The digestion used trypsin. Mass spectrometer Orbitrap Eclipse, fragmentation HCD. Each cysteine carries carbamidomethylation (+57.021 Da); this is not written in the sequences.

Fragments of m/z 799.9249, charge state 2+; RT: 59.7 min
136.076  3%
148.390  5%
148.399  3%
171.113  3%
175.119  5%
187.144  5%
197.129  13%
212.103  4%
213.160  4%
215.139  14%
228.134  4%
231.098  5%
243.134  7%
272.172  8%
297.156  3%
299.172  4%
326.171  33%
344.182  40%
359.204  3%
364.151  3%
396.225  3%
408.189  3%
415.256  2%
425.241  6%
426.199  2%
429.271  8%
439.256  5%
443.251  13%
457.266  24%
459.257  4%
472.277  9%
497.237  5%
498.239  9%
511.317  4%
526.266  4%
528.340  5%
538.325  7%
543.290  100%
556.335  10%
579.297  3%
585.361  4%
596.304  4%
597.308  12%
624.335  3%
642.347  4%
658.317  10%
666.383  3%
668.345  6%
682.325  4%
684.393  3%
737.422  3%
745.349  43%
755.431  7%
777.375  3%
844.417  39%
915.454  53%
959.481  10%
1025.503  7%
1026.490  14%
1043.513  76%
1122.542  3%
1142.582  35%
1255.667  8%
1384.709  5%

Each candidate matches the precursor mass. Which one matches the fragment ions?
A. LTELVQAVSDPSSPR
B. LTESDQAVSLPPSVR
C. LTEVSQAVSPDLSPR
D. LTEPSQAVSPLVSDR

Answer: A (LTELVQAVSDPSSPR).

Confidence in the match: firm
Annotated peaks: y5 = 543.290, y10 = 1043.513, y9 = 915.454, y7 = 745.349, b3 = 344.182, y8 = 844.417, y11 = 1142.582, b3-H2O = 326.171, b4 = 457.266, y10-NH3 = 1026.490, b2 = 215.139, b2-H2O = 197.129, int. TELV = 443.251, y6 = 658.317, b5 = 556.335, y12 = 1255.667, a4 = 429.271, y2 = 272.172, b7 = 755.431, y10-H2O = 1025.503, int. EL = 243.134, b5-H2O = 538.325, b4-H2O = 439.256, a2 = 187.144, int. TE = 231.098, y13 = 1384.709, y1 = 175.119, a5 = 528.340, int. VQA = 299.172, y5-NH3 = 526.266, int. VQ = 228.134, int. LV = 213.160, b7-H2O = 737.422, int. AV = 171.113, b6 = 684.393, y3 = 359.204, b6-H2O = 666.383